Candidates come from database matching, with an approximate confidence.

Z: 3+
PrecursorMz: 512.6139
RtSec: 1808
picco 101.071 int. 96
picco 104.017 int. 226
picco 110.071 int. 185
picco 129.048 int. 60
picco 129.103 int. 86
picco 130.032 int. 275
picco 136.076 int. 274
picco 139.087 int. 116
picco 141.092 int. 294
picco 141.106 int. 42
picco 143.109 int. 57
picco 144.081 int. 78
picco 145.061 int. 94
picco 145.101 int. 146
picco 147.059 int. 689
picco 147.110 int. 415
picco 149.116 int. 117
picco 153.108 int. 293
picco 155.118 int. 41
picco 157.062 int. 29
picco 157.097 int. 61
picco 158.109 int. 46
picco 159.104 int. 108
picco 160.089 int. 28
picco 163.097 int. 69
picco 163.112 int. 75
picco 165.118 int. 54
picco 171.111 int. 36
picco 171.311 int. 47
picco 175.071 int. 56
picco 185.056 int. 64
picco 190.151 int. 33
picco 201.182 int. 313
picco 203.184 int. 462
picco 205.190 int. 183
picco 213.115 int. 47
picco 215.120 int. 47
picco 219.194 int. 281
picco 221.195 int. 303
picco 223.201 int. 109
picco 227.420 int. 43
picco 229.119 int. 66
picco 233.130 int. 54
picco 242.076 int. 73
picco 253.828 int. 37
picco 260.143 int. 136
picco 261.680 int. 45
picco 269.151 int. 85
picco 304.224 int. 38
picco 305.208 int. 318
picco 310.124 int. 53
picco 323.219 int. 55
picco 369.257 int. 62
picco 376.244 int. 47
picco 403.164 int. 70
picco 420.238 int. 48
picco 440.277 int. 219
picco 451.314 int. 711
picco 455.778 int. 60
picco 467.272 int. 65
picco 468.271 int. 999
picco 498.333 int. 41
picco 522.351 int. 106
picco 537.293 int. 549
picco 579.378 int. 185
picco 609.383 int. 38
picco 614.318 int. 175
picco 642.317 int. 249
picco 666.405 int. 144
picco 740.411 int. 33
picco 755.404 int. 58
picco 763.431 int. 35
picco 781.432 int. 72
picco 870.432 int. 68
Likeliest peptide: (+304.21)-YC(+71.04)LDSGAK(+304.21)
Estimated confidence: 0.90
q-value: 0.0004
Species: Capra hircus
Measured neutral mass: 1534.820 Da
Order not fixed by the main ion series: none
Peak labels: y1 (451.314) | y2 (522.351) | y2²⁺ (261.680) | y3 (579.378) | y4 (666.405) | y5 (781.432) | b1 (468.271) | b2 (642.317) | b3 (755.404) | b4 (870.432) | y5-H2O (763.431) | a1 (440.277) | a2 (614.318) | int. C(+71.04)LD (403.164) | immonium Y (136.076)

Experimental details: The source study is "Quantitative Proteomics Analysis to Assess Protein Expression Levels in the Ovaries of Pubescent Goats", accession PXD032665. Sample source (organism): Capra hircus. Experimental condition: strain: Anhui white goat; material: ovary; itraq mix: prepubertal and pubertal ovaries. The proteins underwent trypsin digestion. Mass spectrometer: Q Exactive HF.